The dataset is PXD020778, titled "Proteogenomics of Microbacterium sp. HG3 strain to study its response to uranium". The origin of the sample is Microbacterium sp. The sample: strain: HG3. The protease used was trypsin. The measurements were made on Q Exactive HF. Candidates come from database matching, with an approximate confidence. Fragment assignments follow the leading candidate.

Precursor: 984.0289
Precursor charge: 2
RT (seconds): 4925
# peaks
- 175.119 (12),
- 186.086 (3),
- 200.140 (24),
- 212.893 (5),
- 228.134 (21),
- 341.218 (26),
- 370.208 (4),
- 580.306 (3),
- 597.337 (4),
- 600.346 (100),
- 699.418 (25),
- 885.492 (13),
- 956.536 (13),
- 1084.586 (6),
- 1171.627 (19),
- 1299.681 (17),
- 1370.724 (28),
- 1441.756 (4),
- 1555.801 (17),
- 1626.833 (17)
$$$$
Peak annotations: {"y1 +R": 175.119, "y5": 600.346, "y6 +V": 699.418, "y7 +W": 885.492, "y8 +A": 956.536, "y9 +Q": 1084.586, "y10 +S": 1171.627, "y11 +Q": 1299.681, "y12 +A": 1370.724, "y13 +A": 1441.756, "y14 +N": 1555.801, "y15 +A": 1626.833, "b2 +NL": 228.134, "b3 +L": 341.218, "b6 +ANA": 597.337, "b6-NH3": 580.306, "a2": 200.140, "internal AN": 186.086, "internal LANA": 370.208}
Likeliest peptide: NLLANAAQSQAWVPSIQR
Probability correct: 99%
Formula: C86H139N27O26
Monoisotopic mass: 1966.0385 Da
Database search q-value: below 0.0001
Neutral mass: 1966.043 Da